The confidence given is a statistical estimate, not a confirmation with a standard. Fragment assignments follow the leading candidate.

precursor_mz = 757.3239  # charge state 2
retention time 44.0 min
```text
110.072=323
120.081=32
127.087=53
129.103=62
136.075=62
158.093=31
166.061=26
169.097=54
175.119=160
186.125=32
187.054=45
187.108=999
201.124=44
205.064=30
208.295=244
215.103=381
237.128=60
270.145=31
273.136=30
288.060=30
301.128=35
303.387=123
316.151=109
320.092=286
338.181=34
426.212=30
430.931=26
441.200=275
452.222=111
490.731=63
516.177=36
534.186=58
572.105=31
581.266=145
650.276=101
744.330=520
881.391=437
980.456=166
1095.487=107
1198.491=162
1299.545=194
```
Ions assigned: 110.07 -> H immonium; 136.08 -> Y immonium; 158.09 -> y1-NH3; 175.12 -> y1; 187.05 -> int(TC-H2O); 187.11 -> a2; 201.12 -> int(VT); 205.06 -> int(TC); 215.10 -> b2; 273.14 -> int(HY-CO); 301.13 -> int(HY); 316.15 -> b3; 320.09 -> int(TCD); 338.18 -> y2; 441.20 -> y6 2+; 452.22 -> y3; 490.73 -> y7 2+; 516.18 -> b5-H2O; 534.19 -> b5; 581.27 -> y4; 650.28 -> y10 2+; 744.33 -> y5; 881.39 -> y6; 980.46 -> y7; 1095.49 -> y8; 1198.49 -> y9; 1299.55 -> y10
Best candidate: DVTCDVHYENYR
Match probability: 99%
PTMs: none
Elemental formula: C64H92N18O23S
Matched intensity: 86%
Backbone bonds with an ion: 10 of 11
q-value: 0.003
Source protein: Septin (SEPTIN5, A0ABI7YMP8)
Taxon: Felis catus
Stretches of unproven order: D1-V2

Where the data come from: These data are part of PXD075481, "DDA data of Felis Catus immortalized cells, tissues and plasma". The sample comes from Felis catus. Sample details: material: brain tissue; health: healthy. Enzyme: trypsin. Which instrument and fragmentation? Q Exactive HF and HCD.